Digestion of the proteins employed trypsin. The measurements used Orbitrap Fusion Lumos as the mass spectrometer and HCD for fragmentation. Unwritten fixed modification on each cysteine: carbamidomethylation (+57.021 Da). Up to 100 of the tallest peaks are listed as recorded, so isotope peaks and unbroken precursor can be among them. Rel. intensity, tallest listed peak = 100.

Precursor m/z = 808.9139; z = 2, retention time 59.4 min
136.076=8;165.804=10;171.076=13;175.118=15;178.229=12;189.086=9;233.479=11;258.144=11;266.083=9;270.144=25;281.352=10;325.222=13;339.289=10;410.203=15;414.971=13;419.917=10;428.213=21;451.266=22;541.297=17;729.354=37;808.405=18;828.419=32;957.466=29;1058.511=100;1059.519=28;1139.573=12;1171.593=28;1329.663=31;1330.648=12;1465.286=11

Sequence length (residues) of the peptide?
Number of residues: 14.

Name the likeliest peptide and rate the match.
1) STVGTITEVYDYLR (secure, 99%)

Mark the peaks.
- Imm-Y, 136.08
- b2-H2O, 171.08
- y1, 175.12
- b2, 189.09
- int(TVG), 258.14
- b3-H2O, 270.14
- b5-H2O, 428.21
- y3, 451.27
- b6-H2O, 541.30
- y5, 729.35
- y6, 828.42
- y7, 957.47
- y8, 1058.51
- y8 13C, 1059.52
- y9, 1171.59
- y11, 1329.66

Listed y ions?
y1, y3, y5, y6, y7, y8, y9 and y11.

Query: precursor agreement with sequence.
m/z calculated: 808.9120. Resulting error: +2.4 ppm.

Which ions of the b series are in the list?
b2.

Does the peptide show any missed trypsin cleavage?
None present.